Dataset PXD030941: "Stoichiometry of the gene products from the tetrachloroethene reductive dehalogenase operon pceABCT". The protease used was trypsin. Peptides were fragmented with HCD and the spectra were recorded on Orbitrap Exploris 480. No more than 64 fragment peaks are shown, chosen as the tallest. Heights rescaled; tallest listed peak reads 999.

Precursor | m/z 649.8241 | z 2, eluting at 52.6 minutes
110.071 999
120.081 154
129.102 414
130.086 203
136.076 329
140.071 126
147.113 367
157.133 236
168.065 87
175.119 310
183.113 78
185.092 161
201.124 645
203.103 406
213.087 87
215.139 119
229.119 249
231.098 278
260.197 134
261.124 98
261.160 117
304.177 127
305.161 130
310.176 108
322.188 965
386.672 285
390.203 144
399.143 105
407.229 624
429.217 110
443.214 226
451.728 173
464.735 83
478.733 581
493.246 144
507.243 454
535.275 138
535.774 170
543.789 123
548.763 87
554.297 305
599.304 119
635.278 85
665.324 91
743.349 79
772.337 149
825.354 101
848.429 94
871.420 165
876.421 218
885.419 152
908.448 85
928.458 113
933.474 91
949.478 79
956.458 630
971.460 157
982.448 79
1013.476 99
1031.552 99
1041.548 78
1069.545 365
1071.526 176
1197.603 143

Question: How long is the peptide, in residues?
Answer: Residues: 11.

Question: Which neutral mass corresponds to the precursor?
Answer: 1297.634 Da, i.e. (m/z − 1.00728) × 2.

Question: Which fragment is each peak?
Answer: 147.113 (y1 +K) | 743.349 (y6) | 971.460 (y8 +DL) | 535.774 (y9^2 +V) | 229.119 (b2 +DI) | 443.214 (b4 +VD) | 129.102 (y1-H2O) | 130.086 (y1-NH3) | 310.176 (b3-H2O) | 201.124 (a2) | 110.071 (Imm-H)

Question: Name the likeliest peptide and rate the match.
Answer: DIVDLC[+57.0215]HEAVK, probability 0.99

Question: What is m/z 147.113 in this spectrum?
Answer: It is y1 at m/z 147.113: the last residue (K), charge 1+.

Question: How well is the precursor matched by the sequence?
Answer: A theoretical m/z of 649.8241 puts the error at 0.0 ppm.

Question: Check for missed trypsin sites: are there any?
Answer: Zero missed sites.